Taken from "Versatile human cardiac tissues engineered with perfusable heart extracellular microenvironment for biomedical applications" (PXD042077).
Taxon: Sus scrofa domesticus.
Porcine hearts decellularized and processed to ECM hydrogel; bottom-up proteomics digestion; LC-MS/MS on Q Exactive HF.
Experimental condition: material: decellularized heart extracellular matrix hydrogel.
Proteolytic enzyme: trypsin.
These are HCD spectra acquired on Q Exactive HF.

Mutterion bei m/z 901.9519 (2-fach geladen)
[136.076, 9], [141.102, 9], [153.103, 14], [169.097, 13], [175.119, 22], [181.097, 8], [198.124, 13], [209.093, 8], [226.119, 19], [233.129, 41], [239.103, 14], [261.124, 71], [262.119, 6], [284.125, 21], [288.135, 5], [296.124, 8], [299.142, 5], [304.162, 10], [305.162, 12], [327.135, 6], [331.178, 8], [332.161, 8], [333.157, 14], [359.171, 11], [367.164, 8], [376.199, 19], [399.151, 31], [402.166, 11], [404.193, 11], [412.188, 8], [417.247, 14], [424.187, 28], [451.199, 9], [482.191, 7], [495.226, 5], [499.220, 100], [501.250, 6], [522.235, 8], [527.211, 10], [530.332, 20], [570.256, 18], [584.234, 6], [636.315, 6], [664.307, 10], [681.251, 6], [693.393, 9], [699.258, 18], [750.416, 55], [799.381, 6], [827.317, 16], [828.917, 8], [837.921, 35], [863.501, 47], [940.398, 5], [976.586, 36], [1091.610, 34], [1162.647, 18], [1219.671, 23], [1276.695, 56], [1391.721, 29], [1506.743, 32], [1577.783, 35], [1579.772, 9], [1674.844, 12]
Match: [+57.0215]-APADDGGADILGYILER 65%
Measured neutral mass: 1801.889 Da
Labelled peaks: 175.119 is y1, 304.162 is y2, 417.247 is y3, 530.332 is y4, 693.393 is y5, 750.416 is y6, 863.501 is y7, 976.586 is y8, 1091.610 is y9, 1162.647 is y10, 1219.671 is y11, 1276.695 is y12, 1391.721 is y13, 1506.743 is y14, 1577.783 is y15, 1674.844 is y16, 837.921 is y16++, 226.119 is b2, 412.188 is b4, 527.211 is b5, 584.234 is b6, 827.317 is b9, 940.398 is b10, 828.917 is y16-H2O++, 198.124 is a2, 499.220 is a5, 141.102 is internal PA-CO, 169.097 is internal PA, 284.125 is internal PAD, 399.151 is internal PADD, 136.076 is imm. Y